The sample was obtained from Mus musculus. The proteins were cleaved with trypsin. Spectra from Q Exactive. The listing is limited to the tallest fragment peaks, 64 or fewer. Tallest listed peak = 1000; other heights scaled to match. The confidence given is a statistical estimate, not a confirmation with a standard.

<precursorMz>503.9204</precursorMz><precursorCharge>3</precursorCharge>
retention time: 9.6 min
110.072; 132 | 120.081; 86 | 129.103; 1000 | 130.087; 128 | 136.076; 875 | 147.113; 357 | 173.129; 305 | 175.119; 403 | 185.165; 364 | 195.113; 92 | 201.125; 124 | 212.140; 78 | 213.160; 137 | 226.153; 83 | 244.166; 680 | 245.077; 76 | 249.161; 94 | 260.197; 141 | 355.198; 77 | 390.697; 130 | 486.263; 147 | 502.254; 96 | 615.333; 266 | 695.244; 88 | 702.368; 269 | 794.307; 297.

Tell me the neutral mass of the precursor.
Result 1508.739 Da; calc: (m/z − 1.00728) × 3.

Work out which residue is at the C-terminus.
Residue: lysine (K).

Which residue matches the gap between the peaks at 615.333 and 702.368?
Delta = 87.035; match: serine (S) (residue mass 87.032).

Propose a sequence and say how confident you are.
1. KKDEGSYSLEEPK (prob. 99%)

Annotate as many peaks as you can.
b2(2+) = 129.103, y1-17 = 130.087, Imm-Y = 136.076, y1 = 147.113, int(SL-28) = 173.129, int(SL) = 201.125, y2-18 = 226.153, y2 = 244.166, int(DE) = 245.077, b3-17 = 355.198, y4 = 502.254, y5 = 615.333, y6 = 702.368